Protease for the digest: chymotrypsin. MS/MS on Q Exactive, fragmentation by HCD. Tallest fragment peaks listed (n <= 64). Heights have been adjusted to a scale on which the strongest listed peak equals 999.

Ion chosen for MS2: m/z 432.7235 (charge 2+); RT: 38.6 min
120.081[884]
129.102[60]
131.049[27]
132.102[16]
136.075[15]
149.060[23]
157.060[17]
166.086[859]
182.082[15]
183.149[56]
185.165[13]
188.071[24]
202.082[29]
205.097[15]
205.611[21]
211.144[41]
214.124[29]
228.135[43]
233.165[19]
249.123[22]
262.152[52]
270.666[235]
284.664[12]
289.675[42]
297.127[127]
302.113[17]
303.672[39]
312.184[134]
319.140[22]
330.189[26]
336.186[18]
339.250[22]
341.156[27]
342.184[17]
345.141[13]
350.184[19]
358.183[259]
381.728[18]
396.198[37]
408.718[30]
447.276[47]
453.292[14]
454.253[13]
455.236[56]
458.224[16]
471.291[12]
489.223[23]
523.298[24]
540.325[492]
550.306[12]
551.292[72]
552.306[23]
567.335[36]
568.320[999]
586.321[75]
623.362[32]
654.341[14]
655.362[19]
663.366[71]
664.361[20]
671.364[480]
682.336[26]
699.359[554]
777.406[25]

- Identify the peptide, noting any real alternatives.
  SNRPIMF
Estimated probability: 99%

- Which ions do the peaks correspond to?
  imm. F at 120.081, y1 at 166.086, int(PI-CO) at 183.149, b2 at 202.082, int(PI) at 211.144, b5^2 at 284.664, y2 at 297.127, a3 at 330.189, b3-NH3 at 341.156, int(PIM) at 342.184, b6^2 at 350.184, b3 at 358.183, b4 at 455.236, a5 at 540.325, b5-H2O at 550.306, b5-NH3 at 551.292, b5 at 568.320, y5 at 663.366, a6 at 671.364, b6-NH3 at 682.336, b6 at 699.359, y6 at 777.406

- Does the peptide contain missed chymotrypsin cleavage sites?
  No missed sites.

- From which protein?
  Ras GTPase-activating protein-binding protein 1 (G3BP1, Q13283), residues 396 to 402.

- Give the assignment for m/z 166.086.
  The signal at m/z 166.086 is annotated y1: the last residue (F), charge 1+.

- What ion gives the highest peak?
  m/z 568.320 is due to b5, that is, the first 5 residues (SNRPI), charge 1+.